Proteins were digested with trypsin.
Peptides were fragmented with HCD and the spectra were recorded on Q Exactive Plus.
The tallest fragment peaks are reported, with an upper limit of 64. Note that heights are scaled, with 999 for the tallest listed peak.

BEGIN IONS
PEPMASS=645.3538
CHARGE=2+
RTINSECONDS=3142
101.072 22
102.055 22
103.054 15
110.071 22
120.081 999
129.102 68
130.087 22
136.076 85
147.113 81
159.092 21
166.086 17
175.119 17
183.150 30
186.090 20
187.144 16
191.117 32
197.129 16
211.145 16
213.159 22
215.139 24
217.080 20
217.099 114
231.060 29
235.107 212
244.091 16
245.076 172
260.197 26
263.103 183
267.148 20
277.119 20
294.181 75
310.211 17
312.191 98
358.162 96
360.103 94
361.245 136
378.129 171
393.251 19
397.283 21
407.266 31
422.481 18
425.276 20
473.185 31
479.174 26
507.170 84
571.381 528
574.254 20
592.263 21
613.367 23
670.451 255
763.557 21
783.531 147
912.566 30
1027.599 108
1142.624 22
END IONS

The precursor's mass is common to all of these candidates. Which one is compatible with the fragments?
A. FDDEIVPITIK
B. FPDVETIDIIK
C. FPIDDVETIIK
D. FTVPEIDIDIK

Chosen: A (FDDEIVPITIK). Match counts for b and y ions: 12 for A, 3 for B, 3 for C and 3 for D.

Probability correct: 0.99
Ion assignments: 102.055 imm E; 120.081 imm F; 129.102 y1-H2O; 130.087 y1-NH3; 147.113 y1; 183.150 int. PI-CO; 187.144 int. IT-CO; 197.129 int. VP; 211.145 int. PI; 213.159 int. IV; 215.139 int. IT; 217.080 int. DE-CO; 231.060 int. DD; 235.107 a2; 245.076 int. DE; 260.197 y2; 263.103 b2; 294.181 int. PIT-H2O; 310.211 int. IVP; 312.191 int. PIT; 358.162 int. DEI; 360.103 int. DDE; 361.245 y3; 378.129 b3; 425.276 int. PITI; 473.185 int. DDEI; 479.174 a4; 507.170 b4; 571.381 y5; 670.451 y6; 783.531 y7; 912.566 y8; 1027.599 y9; 1142.624 y10